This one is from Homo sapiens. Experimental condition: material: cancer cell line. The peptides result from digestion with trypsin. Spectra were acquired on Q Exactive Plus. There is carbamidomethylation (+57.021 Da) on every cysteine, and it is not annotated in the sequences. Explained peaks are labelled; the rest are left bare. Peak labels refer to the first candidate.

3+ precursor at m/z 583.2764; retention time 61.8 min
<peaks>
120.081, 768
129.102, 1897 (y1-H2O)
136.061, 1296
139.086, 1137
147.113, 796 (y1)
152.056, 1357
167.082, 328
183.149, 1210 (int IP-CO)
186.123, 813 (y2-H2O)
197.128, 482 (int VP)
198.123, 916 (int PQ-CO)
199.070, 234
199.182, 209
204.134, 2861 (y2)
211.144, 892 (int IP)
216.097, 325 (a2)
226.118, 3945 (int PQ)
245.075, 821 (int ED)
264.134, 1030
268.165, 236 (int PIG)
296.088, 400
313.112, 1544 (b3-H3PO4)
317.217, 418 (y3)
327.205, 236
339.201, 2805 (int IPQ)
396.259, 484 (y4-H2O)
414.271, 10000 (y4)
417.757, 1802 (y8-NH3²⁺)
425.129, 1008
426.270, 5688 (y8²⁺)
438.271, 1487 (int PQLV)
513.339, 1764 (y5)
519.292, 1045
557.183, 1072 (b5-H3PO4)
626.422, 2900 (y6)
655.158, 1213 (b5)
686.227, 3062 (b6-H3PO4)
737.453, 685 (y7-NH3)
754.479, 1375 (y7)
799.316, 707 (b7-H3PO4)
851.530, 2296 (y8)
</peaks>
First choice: NES(ph)EDEIPQLVPIGK
Estimated confidence: 0.99
Other contenders: none
Modifications: phosphorylation on S3; Formula: C72H119N18O30P; Mass error: -0.2 ppm; Matched intensity: 86%; Backbone bonds with an ion: 9 of 14; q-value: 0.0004; Source protein: Ribosomal L1 domain-containing protein 1 (RSL1D1, O76021); Taxon: Homo sapiens; Order not shown by the fragments: N1-D5, E6-I7